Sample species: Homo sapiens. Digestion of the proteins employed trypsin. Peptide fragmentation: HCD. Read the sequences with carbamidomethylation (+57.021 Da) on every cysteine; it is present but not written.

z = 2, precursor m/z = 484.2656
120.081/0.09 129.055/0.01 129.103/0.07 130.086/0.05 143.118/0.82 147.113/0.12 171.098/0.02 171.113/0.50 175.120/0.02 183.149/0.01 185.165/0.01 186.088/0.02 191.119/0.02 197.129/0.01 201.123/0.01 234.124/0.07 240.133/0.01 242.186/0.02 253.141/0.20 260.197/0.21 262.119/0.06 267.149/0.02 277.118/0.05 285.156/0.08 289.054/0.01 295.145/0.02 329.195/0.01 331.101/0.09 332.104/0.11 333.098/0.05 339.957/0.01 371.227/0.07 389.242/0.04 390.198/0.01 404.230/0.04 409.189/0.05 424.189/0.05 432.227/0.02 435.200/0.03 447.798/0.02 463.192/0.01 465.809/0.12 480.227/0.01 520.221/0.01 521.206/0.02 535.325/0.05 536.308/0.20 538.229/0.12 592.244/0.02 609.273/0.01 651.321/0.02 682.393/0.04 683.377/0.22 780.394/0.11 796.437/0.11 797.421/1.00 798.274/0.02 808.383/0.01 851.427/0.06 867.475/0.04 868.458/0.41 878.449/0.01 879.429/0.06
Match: VANFFQ[+0.9840]IK, probability 0.99
Modified residues: deamidation on Q6
Monoisotopic mass: 966.5175 Da
Precursor mass error: -0.8 ppm
Source protein: Regulator of G-protein signaling 9 (RGS9, O75916)
Precursor neutral mass: 966.517 Da
Peak identities: 147.113 y1, 260.197 y2, 389.242 y3, 536.308 y4, 683.377 y5, 797.421 y6, 868.458 y7, 171.113 b2, 285.156 b3, 432.227 b4, 129.103 y1-H2O, 130.086 y1-NH3, 242.186 y2-H2O, 371.227 y3-H2O, 780.394 y6-NH3, 851.427 y7-NH3, 267.149 b3-H2O, 143.118 a2, 404.230 a4, 186.088 internal AN, 234.124 internal NF-CO, 262.119 internal NF, 277.118 internal FQ[+0.9840], 295.145 internal FF, 409.189 internal NFF, 424.189 internal FFQ[+0.9840], 480.227 internal ANFF, 538.229 internal NFFQ[+0.9840], 120.081 imm(F)